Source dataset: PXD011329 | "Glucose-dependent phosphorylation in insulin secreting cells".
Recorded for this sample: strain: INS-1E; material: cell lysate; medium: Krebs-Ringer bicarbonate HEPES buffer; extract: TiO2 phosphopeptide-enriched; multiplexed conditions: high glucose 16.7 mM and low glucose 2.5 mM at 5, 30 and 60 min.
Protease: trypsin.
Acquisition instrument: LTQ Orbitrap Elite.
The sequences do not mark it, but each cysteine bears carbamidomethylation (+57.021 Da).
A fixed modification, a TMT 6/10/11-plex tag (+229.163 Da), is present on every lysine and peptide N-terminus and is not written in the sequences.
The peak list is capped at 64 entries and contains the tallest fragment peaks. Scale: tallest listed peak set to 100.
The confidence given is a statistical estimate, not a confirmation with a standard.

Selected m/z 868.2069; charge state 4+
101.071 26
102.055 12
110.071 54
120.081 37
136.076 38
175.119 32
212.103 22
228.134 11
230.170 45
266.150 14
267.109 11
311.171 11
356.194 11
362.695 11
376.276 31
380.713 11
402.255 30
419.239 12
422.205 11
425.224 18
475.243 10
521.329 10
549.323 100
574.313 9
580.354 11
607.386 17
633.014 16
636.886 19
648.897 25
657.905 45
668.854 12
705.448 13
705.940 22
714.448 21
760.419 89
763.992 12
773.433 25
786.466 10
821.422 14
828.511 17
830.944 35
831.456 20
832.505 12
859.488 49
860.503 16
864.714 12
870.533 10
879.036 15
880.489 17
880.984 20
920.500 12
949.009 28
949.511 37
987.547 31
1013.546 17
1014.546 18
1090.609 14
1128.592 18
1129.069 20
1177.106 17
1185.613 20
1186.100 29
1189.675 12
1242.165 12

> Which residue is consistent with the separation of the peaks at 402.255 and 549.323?
gap=147.068; residue=phenylalanine (F); residue mass=147.068

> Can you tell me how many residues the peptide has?
Its length is 26 residues.

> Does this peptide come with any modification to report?
No, there is none to report.

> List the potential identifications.
- TAFPNVQINTEEHVDASDKEVIVWNR: 0.99

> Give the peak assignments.
101.071 -> immonium Q | 102.055 -> immonium E | 110.071 -> immonium H | 120.081 -> immonium F | 175.119 -> y1 | 212.103 -> int PN | 228.134 -> int VQ | 230.170 -> cleaved tag | 267.109 -> int EH | 311.171 -> int PNV | 356.194 -> int QIN | 402.255 -> b2 | 475.243 -> y3 | 521.329 -> a3 | 549.323 -> b3 | 574.313 -> y4 | 633.014 -> y14³⁺ | 636.886 -> y8²⁺ | 760.419 -> b5 | 773.433 -> y11²⁺ | 786.466 -> y6 | 830.944 -> y12²⁺ | 859.488 -> b6 | 880.489 -> y13²⁺ | 880.984 -> y13²⁺ isotope | 949.009 -> y14²⁺ | 949.511 -> y14²⁺ isotope | 987.547 -> b7 | 1013.546 -> y15²⁺ | 1128.592 -> y17²⁺ | 1177.106 -> y18-NH3²⁺ | 1185.613 -> y18²⁺ | 1242.165 -> y19²⁺